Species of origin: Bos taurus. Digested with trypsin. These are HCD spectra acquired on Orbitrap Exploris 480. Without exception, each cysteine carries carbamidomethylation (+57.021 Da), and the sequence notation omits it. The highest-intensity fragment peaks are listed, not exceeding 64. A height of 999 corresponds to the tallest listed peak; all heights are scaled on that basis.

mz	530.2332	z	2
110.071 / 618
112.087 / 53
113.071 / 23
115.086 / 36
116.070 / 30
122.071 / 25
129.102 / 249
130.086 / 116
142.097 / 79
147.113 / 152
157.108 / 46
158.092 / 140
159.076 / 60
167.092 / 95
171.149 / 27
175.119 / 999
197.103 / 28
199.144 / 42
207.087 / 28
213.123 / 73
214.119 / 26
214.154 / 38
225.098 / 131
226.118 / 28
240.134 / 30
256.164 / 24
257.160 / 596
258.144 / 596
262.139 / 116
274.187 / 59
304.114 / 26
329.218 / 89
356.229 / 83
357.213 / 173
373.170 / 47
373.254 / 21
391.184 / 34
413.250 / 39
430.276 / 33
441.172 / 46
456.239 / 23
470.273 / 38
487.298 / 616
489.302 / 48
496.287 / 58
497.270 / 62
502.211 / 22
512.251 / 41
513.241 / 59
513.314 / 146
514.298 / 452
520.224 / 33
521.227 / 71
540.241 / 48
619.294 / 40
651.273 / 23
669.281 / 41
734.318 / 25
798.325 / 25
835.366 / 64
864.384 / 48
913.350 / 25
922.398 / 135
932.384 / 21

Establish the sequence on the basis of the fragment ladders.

The precursor m/z of 530.2332 at charge 2+ translates to a neutral mass of 1058.452 Da.

Series: y; read from: C-terminus; start: water plus a proton (19.018):
y1 147.113: +128.095 = K
y2 262.139: +115.026 = D
y3 391.184: +129.045 = E
y4 520.224: +129.040 = E
y5 619.294: +99.070 = V
y6 734.318: +115.024 = D
y7 835.366: +101.048 = T
y8 922.398: +87.032 = S
Subtract the last y ion from the whole peptide (MH+): 137.06 = H

In the b series, reading runs from the N-terminus and begins at a proton (1.007):
b2 225.098: +224.091 = tentatively H + S, order unknown
b4 441.172: +216.074 = tentatively D + T, or E + S, order unknown
b5 540.241: +99.069 = V
b6 669.281: +129.040 = E
b7 798.325: +129.044 = E
b8 913.350: +115.025 = D
Delta mass, final b ion to full peptide (MH+ minus water): 128.10 = K

Match = HSTDVEEDK, mass (calc.) = 1058.452 Da.

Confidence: 99%
Annotation: 110.07 imm H, 129.10 y1-H2O, 147.11 y1, 922.40 y8, 225.10 b2, 130.09 y1-NH3, 262.14 y2, 521.23 precursor-H2O++, 835.37 y7, 540.24 b5, 373.17 y3-H2O, 441.17 b4, 669.28 b6, 619.29 y5, 391.18 y3, 520.22 y4, 197.10 a2, 207.09 b2-H2O, 304.11 int STD, 734.32 y6, 913.35 b8, 798.33 b7, 651.27 b6-H2O, 502.21 y4-H2O